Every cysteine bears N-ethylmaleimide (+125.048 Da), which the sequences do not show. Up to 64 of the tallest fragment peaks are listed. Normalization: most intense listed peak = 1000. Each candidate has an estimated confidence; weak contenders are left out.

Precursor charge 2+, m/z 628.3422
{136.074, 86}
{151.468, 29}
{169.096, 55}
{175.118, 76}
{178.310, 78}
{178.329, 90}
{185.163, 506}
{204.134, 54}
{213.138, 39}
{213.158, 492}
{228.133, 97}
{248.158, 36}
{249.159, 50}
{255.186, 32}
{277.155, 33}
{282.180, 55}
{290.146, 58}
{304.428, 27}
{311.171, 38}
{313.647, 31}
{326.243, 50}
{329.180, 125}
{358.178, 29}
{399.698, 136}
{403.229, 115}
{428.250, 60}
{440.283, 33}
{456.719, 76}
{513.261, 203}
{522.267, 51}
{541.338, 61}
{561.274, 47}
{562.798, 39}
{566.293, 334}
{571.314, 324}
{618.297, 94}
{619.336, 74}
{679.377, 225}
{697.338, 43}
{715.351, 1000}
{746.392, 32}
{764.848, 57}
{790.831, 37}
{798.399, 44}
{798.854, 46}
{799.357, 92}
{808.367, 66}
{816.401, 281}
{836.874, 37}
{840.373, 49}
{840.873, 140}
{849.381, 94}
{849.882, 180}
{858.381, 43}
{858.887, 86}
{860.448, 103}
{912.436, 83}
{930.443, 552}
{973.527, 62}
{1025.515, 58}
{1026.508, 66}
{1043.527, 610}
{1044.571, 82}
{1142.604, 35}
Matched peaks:
204.13,y2
561.27,y6
618.30,y7
715.35,y8
358.18,y8 2+
816.40,y9
930.44,y10
1043.53,y11
522.27,y11 2+
1142.60,y12
213.16,b2
326.24,b3
440.28,b4
541.34,b5
798.40,y9-H2O
799.36,y9-NH3
399.70,y9-H2O 2+
912.44,y10-H2O
456.72,y10-H2O 2+
1025.52,y11-H2O
1026.51,y11-NH3
513.26,y11-H2O 2+
562.80,y12-H2O 2+
185.16,a2
619.34,prec-H2O 2+
228.13,int. IN
311.17,int. INT-H2O
329.18,int. INT
428.25,int. VINT
Interpretation: IVINTPGGGGWGK, probability 99%
Modifications: none | Elemental formula: C57H90N16O16 | Monoisotopic mass: 1254.6721 Da | Precursor mass error: -1.8 ppm | Matched intensity: 63% | Backbone bonds with an ion: 8 of 12 | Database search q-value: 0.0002 | Measured neutral mass: 1254.670 Da | Order not shown by the fragments: G8-W11, G12-K13

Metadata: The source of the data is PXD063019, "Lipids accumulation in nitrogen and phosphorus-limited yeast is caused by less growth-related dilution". Species listed for the study: Yarrowia lipolytica and Rhodotorula toruloides. Sample conditions: strain: IFO0880; material: cells; method: label-free data-dependent acquisition, Orbitrap Fusion Lumos. Proteolysis was carried out with trypsin. Fragmentation by HCD.